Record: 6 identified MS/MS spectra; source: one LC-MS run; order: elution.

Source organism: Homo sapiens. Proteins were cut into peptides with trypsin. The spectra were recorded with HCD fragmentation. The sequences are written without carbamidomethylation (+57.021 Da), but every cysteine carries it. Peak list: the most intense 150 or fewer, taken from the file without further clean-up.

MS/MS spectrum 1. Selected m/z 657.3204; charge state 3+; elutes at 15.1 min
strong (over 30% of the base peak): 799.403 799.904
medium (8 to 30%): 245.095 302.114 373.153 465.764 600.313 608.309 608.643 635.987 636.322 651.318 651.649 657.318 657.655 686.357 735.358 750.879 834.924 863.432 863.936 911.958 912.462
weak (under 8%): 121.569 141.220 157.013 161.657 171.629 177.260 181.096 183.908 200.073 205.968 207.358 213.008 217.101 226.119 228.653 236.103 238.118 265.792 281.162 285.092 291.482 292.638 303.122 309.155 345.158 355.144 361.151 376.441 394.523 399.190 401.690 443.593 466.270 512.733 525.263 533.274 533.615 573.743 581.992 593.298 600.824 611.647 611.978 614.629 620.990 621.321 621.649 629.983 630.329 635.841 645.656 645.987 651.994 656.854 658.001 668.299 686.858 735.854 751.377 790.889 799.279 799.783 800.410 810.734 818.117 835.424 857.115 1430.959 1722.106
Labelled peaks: 465.764 is y9²⁺ | 600.313 is y12²⁺ +PGD | 686.357 is y14²⁺ +TA | 750.879 is y15²⁺ +E | 799.403 is y16²⁺ +P | 834.924 is y17²⁺ +A | 863.432 is y18²⁺ +G | 911.958 is y19²⁺ +P | 608.309 is y19³⁺ | 245.095 is b2 +M(ox)P | 302.114 is b3 +G | 373.153 is b4 +A | 790.889 is y16-NH3²⁺ | 181.096 is b2-CH4SO | 238.118 is b3-CH4SO | 309.155 is b4-CH4SO | 355.144 is b4-H2O | 217.101 is a2 | 345.158 is a4 | 635.987 is prec-CH4SO³⁺ | 651.318 is prec-H2O³⁺ | 657.318 is prec³⁺ | 226.119 is internal PGA | 466.270 is y9²⁺ isotope | 608.643 is y19³⁺ isotope | 636.322 is prec-CH4SO³⁺ isotope | 651.649 is prec-H2O³⁺ isotope | 657.655 is prec³⁺ isotope | 686.858 is y14²⁺ isotope | 751.377 is y15²⁺ isotope | 799.904 is y16²⁺ isotope | 800.410 is y16²⁺ 2nd isotope | 835.424 is y17²⁺ isotope | 863.936 is y18²⁺ isotope | 912.462 is y19²⁺ isotope
ID: M(ox)PGAPETAPGDGAGASRQRK
Match probability: 0.90
Mass error: -2.1 ppm
Backbone bonds with an ion: 8 of 19

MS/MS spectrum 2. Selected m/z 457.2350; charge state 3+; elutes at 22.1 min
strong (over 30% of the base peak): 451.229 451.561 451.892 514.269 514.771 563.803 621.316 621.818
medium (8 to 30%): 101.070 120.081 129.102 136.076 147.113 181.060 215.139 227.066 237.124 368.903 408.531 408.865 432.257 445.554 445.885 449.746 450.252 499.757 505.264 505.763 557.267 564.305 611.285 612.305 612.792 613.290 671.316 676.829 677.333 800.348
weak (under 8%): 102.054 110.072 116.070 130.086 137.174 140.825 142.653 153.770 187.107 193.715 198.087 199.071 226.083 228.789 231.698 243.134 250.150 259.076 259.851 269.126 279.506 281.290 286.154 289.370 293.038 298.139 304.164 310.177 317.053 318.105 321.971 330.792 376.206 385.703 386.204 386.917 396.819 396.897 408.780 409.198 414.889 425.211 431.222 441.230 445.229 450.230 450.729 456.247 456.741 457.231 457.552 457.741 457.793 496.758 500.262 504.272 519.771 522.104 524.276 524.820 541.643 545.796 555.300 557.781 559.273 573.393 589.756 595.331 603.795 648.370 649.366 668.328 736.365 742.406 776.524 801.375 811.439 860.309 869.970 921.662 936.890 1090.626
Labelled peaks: 147.113 is y1 +K | 432.257 is y3 +ER | 449.746 is y6²⁺ +RFY | 514.269 is y7²⁺ +E | 563.803 is y8²⁺ +V | 376.206 is y8³⁺ | 621.316 is y9²⁺ +D | 129.102 is y1-H2O | 130.086 is y1-NH3 | 441.230 is y6-NH3²⁺ | 505.264 is y7-H2O²⁺ | 226.083 is b2-H2O | 227.066 is b2-NH3 | 611.285 is b5-NH3 | 101.070 is a1 | 451.229 is prec-H2O³⁺ | 457.231 is prec³⁺ | 102.054 is imm E | 120.081 is imm F | 136.076 is imm Y | 450.252 is y6²⁺ isotope | 451.561 is prec-H2O³⁺ isotope | 451.892 is prec-H2O³⁺ 2nd isotope | 505.763 is y7-H2O²⁺ isotope | 514.771 is y7²⁺ isotope | 564.305 is y8²⁺ isotope | 621.818 is y9²⁺ isotope
ID: QDVERFYERK
Match probability: 0.99
Mass error: +3.3 ppm
Backbone bonds with an ion: 6 of 9

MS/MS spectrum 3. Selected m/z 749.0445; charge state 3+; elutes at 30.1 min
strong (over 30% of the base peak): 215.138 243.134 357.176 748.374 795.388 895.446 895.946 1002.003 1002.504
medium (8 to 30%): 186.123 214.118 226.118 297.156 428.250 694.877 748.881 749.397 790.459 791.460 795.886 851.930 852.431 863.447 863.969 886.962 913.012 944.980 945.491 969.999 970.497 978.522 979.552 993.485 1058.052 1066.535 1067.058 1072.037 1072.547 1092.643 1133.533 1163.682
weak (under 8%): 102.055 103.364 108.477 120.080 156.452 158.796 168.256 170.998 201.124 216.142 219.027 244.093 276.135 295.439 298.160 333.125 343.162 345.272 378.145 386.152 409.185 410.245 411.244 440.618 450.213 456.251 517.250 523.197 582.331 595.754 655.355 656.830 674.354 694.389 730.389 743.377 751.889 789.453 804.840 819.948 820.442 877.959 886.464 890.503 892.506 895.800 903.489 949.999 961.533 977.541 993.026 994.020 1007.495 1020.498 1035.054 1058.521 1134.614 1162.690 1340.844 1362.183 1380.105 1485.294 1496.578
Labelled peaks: 1133.533 is y9 | 795.388 is y13²⁺ | 851.930 is y14²⁺ +L | 895.446 is y15²⁺ +S | 944.980 is y16²⁺ +V | 1002.003 is y17²⁺ +N | 243.134 is b2 +LE | 357.176 is b3 +N | 863.447 is y15-CH4SO²⁺ | 969.999 is y17-CH4SO²⁺ | 993.485 is y17-NH3²⁺ | 215.138 is a2 | 743.377 is prec-NH3³⁺ | 186.123 is internal NV-CO | 201.124 is internal SL | 214.118 is internal NV | 244.093 is internal EN | 343.162 is internal ENV | 102.055 is imm E | 216.142 is a2 isotope | 795.886 is y13²⁺ isotope | 852.431 is y14²⁺ isotope | 895.946 is y15²⁺ isotope | 970.497 is y17-CH4SO²⁺ isotope | 1002.504 is y17²⁺ isotope
ID: LENVSLSQQLTETQHRSM(ox)K
Match probability: 0.90
Mass error: -2.3 ppm
Backbone bonds with an ion: 6 of 18

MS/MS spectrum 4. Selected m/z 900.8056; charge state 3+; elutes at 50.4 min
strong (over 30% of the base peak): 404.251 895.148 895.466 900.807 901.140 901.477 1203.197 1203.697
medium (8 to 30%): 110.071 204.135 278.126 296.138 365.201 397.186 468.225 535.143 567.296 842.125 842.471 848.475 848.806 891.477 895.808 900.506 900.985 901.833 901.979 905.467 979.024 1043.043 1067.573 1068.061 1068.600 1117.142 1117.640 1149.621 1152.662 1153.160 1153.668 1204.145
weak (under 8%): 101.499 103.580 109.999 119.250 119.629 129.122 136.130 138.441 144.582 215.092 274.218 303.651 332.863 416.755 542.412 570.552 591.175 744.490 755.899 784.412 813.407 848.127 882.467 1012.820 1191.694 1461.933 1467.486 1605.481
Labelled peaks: 204.135 is y2 +GK | 404.251 is y4 +SI | 1067.573 is y20²⁺ | 848.127 is y24³⁺ | 296.138 is b3 +GTH | 397.186 is b4 +T | 468.225 is b5 +A | 567.296 is b6 +V | 755.899 is b15²⁺ | 905.467 is b18²⁺ +NNA | 278.126 is b3-H2O | 895.148 is prec-NH3³⁺ | 110.071 is imm H
ID: GTHTAVSSNDRASLINNAFQLVSIGK
Match probability: 0.90
Mass error: -1.5 ppm
Backbone bonds with an ion: 9 of 25

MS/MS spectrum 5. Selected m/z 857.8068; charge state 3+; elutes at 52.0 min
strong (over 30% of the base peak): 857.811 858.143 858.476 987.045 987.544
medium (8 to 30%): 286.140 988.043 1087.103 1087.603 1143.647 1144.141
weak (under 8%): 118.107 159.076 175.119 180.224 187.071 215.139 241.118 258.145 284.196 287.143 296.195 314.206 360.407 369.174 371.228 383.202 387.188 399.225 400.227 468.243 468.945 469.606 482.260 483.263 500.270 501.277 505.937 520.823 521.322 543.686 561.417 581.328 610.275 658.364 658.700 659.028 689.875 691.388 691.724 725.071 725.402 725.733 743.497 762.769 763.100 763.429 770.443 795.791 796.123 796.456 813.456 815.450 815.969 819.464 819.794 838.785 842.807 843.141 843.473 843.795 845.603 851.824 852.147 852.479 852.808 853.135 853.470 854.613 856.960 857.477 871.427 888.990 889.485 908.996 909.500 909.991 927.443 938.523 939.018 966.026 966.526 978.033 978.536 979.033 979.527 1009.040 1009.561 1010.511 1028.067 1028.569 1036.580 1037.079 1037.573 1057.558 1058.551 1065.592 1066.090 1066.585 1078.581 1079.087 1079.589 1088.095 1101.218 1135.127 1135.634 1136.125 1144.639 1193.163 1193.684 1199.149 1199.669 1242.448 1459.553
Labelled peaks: 175.119 is y1 +R | 520.823 is y9²⁺ | 815.450 is y14²⁺ | 888.990 is y15²⁺ +F | 938.523 is y16²⁺ +V | 987.045 is y17²⁺ +P | 1036.580 is y18²⁺ +V | 1087.103 is y19²⁺ +T | 1143.647 is y20²⁺ +I | 762.769 is y20³⁺ | 795.791 is y21³⁺ +V | 819.464 is y22³⁺ +A | 187.071 is b2 +DA | 286.140 is b3 +V | 399.225 is b4 +I | 500.270 is b5 +T | 1199.149 is b22²⁺ | 978.033 is y17-H2O²⁺ | 978.536 is y17-NH3²⁺ | 1028.067 is y18-NH3²⁺ | 1078.581 is y19-NH3²⁺ | 1135.127 is y20-NH3²⁺ | 482.260 is b5-H2O | 581.328 is b6-H2O | 159.076 is a2 | 258.145 is a3 | 371.228 is a4 | 857.811 is prec³⁺ | 215.139 is internal IT | 284.196 is internal AVI | 296.195 is internal VPV | 314.206 is internal VIT | 287.143 is b3 isotope | 400.227 is b4 isotope | 483.263 is b5-H2O isotope | 501.277 is b5 isotope | 521.322 is y9²⁺ isotope | 763.100 is y20³⁺ isotope | 763.429 is y20³⁺ 2nd isotope | 796.123 is y21³⁺ isotope | 796.456 is y21³⁺ 2nd isotope | 819.794 is y22³⁺ isotope | 858.143 is prec³⁺ isotope | 858.476 is prec³⁺ 2nd isotope | 889.485 is y15²⁺ isotope | 939.018 is y16²⁺ isotope | 979.033 is y17-NH3²⁺ isotope | 979.527 is y17-NH3²⁺ 2nd isotope | 987.544 is y17²⁺ isotope | 988.043 is y17²⁺ 2nd isotope | 1028.569 is y18-NH3²⁺ isotope | 1037.079 is y18²⁺ isotope | 1037.573 is y18²⁺ 2nd isotope | 1079.087 is y19-NH3²⁺ isotope | 1079.589 is y19-NH3²⁺ 2nd isotope | 1087.603 is y19²⁺ isotope | 1088.095 is y19²⁺ 2nd isotope | 1135.634 is y20-NH3²⁺ isotope | 1144.141 is y20²⁺ isotope | 1144.639 is y20²⁺ 2nd isotope
ID: DAVITVPVFFNQAERRAVLQAAR
Match probability: 0.90
Mass error: -3.7 ppm
Backbone bonds with an ion: 11 of 22

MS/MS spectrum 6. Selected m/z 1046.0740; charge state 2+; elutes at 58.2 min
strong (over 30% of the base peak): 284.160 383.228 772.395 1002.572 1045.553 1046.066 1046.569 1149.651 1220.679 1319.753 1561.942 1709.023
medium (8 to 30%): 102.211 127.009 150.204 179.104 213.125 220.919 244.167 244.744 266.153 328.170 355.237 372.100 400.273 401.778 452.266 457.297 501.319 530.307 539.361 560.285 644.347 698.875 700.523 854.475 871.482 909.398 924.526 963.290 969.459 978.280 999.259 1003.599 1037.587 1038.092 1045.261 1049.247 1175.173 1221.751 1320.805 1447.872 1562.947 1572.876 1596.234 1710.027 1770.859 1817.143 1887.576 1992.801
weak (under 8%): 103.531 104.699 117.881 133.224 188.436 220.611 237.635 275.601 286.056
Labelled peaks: 400.273 is y3 +PRK | 501.319 is y4 +T | 1002.572 is y8 | 1149.651 is y9 +F | 1220.679 is y10 +A | 1319.753 is y11 +V | 213.125 is b2 +(ac)-LG | 284.160 is b3 +A | 383.228 is b4 +V | 530.307 is b5 +F | 644.347 is b6 +N | 772.395 is b7 +Q | 871.482 is b8 +V | 266.153 is b3-H2O | 355.237 is a4 | 1037.587 is prec-NH3²⁺ | 1038.092 is prec-NH3²⁺ isotope
ID: (ac)-LGAVFNQVAFPLQYTPRK
Match probability: 0.99
Mass error: +1.0 ppm
Backbone bonds with an ion: 11 of 17